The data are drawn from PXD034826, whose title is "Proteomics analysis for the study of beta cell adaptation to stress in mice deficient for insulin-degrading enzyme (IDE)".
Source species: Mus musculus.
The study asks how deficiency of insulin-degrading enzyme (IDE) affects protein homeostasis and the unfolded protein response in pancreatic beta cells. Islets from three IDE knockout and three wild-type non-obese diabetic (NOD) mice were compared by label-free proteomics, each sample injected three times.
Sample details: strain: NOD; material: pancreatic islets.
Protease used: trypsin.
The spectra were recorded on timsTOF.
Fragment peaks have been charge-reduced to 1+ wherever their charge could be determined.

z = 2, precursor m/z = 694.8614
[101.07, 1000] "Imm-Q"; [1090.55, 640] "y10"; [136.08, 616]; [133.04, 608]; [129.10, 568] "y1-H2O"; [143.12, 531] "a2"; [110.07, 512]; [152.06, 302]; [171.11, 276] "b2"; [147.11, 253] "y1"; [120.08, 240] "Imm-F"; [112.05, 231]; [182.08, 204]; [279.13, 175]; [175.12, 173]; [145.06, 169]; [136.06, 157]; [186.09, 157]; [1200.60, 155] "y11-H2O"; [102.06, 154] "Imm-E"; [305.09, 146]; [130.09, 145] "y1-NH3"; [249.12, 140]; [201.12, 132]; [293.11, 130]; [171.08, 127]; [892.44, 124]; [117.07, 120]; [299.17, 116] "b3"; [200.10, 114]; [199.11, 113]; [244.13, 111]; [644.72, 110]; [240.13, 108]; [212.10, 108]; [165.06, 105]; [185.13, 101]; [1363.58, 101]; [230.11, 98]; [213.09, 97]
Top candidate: VAQPTAEQAQAFK
P(correct): 0.90
Modified residues: none
Chemical formula: C61H97N17O20
Cleavages seen: 3 of 12
From protein: Serine/threonine-protein kinase A-Raf (Araf, P04627)
Protein positions: 338-350
Protein's organism: Mus musculus
Precursor neutral mass: 1387.708 Da
Order taken from the database: V1-A2, P4-F12